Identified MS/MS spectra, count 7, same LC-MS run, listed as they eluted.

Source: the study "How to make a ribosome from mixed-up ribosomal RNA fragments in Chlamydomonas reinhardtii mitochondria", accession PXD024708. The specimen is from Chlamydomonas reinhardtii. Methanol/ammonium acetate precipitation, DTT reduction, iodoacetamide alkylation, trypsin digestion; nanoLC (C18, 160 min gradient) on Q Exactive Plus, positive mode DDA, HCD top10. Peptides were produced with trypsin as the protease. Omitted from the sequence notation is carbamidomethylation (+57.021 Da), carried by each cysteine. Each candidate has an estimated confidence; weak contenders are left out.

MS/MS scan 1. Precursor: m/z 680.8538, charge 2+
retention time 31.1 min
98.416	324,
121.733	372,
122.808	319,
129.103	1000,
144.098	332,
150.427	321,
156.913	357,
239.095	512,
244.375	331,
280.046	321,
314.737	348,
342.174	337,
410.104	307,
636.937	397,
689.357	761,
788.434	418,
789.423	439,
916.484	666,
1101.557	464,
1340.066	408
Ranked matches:
1. MKNAQVAVEQSR	good
Ion assignments: y6 689.357 | y7 788.434 | y8 916.484 | y10 1101.557

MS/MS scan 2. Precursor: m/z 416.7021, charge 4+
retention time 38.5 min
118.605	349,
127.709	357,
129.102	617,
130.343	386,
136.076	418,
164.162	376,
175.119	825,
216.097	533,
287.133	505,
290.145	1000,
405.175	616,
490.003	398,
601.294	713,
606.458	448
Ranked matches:
1. SQAPMDKPHAPVDDR	good
Ion assignments: y1 175.119 | b2 216.097 | b3 287.133 | y2 290.145 | y3 405.175 | y5 601.294

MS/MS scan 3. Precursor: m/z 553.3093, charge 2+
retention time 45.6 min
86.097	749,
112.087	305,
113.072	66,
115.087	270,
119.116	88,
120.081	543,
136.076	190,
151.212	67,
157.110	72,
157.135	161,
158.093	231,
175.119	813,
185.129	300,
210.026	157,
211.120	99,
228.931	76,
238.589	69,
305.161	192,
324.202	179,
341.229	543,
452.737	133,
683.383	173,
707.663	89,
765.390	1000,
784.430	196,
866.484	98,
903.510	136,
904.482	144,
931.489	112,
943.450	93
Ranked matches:
1. LARPSSATFR	firm
Ion assignments: immonium L/I 86.097 | immonium R-NH3 112.087 | immonium F 120.081 | y1-H2O 157.110 | a2 157.135 | y1-NH3 158.093 | y1 175.119 | b2 185.129 | y2-NH3 305.161 | b3-NH3 324.202 | b3 341.229 | y8-NH3++ 452.737 | b7 683.383 | y7 765.390 | b8 784.430 | a9 903.510 | b9 931.489

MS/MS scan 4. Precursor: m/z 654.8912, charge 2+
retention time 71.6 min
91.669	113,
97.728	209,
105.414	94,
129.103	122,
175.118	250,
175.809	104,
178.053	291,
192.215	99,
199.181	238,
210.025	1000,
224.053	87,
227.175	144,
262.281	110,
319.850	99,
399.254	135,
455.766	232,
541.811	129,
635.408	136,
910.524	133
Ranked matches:
1. LLATPALPGSGRR	good
Ion assignments: y1 175.118 | a2 199.181 | b2 227.175 | b4 399.254 | y9++ 455.766 | y11++ 541.811 | y9 910.524

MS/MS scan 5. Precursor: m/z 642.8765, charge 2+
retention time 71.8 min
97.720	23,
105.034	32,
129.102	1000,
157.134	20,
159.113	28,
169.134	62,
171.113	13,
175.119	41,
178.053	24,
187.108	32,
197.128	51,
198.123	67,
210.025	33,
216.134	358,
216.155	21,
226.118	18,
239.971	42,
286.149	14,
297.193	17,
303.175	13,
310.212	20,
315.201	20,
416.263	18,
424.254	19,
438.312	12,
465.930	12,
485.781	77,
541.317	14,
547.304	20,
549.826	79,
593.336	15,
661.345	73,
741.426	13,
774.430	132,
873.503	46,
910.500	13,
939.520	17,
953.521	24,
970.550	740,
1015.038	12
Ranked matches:
1. VSKPVLNMLQR	firm
Ion assignments: a2 159.113 | internal PV-CO 169.134 | y1 175.119 | b2 187.108 | internal PV 197.128 | internal SK-H2O 198.123 | internal SK 216.134 | y2-NH3 286.149 | b3-H2O 297.193 | y2 303.175 | internal PVL 310.212 | b3 315.201 | y3 416.263 | internal PVLN 424.254 | y8++ 485.781 | y9-NH3++ 541.317 | y4 547.304 | y9++ 549.826 | y10++ 593.336 | y5 661.345 | y6 774.430 | y7 873.503 | y8-NH3 953.521 | y8 970.550

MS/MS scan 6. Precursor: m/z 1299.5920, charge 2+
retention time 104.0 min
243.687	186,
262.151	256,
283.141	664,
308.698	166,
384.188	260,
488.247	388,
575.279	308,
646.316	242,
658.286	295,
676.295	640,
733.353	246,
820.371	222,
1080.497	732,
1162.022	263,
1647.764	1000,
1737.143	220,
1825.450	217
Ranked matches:
1. FQPGQTYEPQDLNPYSSASPESR	good
Ion assignments: y2 262.151 | internal QPG 283.141 | internal PGQT 384.188 | y4 488.247 | y5 575.279 | y6 646.316 | internal PGQTYE 676.295 | y7 733.353 | y10 1080.497 | y21++ 1162.022 | y15 1647.764

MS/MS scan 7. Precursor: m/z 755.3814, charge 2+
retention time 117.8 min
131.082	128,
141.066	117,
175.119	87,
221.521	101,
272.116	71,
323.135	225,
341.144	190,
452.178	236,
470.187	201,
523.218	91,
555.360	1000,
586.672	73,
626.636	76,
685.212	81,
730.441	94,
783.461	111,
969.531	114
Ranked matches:
1. (-17.03)-QAGTEAADLDPGLIR	good
Ion assignments: y1 175.119 | b4-H2O 323.135 | b4 341.144 | b5-H2O 452.178 | b5 470.187 | b6-H2O 523.218 | y5 555.360 | y7 783.461 | y9 969.531